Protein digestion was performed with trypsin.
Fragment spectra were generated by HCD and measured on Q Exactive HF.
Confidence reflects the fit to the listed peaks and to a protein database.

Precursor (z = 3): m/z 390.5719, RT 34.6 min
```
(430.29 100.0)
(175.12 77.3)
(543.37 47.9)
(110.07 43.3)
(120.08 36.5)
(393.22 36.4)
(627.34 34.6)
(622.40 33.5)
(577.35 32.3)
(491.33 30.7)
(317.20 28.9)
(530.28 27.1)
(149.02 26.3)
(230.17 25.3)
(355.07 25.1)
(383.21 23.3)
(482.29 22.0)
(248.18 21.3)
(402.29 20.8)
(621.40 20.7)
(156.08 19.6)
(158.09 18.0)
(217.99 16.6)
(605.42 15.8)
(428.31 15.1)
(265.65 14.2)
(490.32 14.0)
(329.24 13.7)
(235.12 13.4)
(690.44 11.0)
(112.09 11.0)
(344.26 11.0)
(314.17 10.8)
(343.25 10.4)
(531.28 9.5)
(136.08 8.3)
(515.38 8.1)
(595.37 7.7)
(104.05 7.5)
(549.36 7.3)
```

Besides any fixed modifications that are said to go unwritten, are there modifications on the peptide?
Yes. What should be reported: a TMT 6/10/11-plex tag on the N-terminus.

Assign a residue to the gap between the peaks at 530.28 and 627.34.
The peaks are 97.06 apart, matching proline (P) with residue mass 97.05.

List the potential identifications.
1. (+229.16)-SLIPHFAR (prob. 0.99)

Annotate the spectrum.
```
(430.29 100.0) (b2)
(175.12 77.3) (y1)
(543.37 47.9) (b3)
(110.07 43.3) (imm(H))
(120.08 36.5) (imm(F))
(393.22 36.4) (y3)
(627.34 34.6) (y5)
(622.40 33.5) (unknown)
(577.35 32.3) (unknown)
(491.33 30.7) (unknown)
(317.20 28.9) (b1)
(530.28 27.1) (y4)
(149.02 26.3) (unknown)
(230.17 25.3) (whole tag)
(355.07 25.1) (unknown)
(383.21 23.3) (unknown)
(482.29 22.0) (unknown)
(248.18 21.3) (unknown)
(402.29 20.8) (a2)
(621.40 20.7) (unknown)
(156.08 19.6) (unknown)
(158.09 18.0) (y1-NH3)
(217.99 16.6) (unknown)
(605.42 15.8) (unknown)
(428.31 15.1) (unknown)
(265.65 14.2) (y4++)
(490.32 14.0) (unknown)
(329.24 13.7) (unknown)
(235.12 13.4) (PH internal)
(690.44 11.0) (unknown)
(112.09 11.0) (imm(R-NH3))
(344.26 11.0) (unknown)
(314.17 10.8) (y5++)
(343.25 10.4) (unknown)
(531.28 9.5) (unknown)
(136.08 8.3) (unknown)
(515.38 8.1) (a3)
(595.37 7.7) (unknown)
(104.05 7.5) (unknown)
(549.36 7.3) (unknown)
```

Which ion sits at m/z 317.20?
Ion: b1. m/z: 317.20. Corresponds to the first residue (S), charge 1+.

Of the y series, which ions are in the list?
y1, y3, y4 and y5.